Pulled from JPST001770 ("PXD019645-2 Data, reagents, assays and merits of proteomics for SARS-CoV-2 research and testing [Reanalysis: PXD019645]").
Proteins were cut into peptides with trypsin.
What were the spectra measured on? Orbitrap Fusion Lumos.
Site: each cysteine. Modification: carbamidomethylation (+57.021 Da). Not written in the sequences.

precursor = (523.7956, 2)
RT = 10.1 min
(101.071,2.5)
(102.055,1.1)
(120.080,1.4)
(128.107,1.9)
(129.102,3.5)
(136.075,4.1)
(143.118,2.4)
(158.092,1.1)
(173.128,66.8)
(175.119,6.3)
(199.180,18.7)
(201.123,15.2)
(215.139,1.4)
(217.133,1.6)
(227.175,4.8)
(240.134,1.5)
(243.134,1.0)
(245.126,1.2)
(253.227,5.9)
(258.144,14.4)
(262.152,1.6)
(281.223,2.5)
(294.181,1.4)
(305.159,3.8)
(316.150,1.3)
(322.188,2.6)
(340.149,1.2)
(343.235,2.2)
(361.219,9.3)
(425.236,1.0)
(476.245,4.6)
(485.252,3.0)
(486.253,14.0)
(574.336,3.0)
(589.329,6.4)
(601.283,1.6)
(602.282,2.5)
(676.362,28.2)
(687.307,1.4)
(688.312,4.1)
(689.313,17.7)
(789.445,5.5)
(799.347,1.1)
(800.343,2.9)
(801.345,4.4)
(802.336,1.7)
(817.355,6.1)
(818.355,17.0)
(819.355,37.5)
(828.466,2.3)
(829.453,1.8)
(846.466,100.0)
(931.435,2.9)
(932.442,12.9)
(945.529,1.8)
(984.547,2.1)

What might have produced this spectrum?
TVGLSLDVSR (prob. 99%)

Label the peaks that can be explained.
* 846.47 = y8
* 173.13 = a2
* 676.36 = y6
* 201.12 = b2
* 258.14 = b3
* 361.22 = y3
* 589.33 = y5
* 175.12 = y1
* 789.45 = y7
* 476.25 = y4
* 945.53 = y9
* 262.15 = y2
* 240.13 = b3-H2O
* 316.15 = internal SLD
* 245.13 = y2-NH3
* 158.09 = y1-NH3

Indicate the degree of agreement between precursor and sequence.
The calculated m/z comes out at 523.7957, for an error of -0.1 ppm.

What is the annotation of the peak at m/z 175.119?
That peak, m/z 175.119, is y1: the last residue (R), charge 1+.

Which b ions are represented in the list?
b2 and b3.

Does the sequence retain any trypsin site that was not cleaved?
The peptide contains none.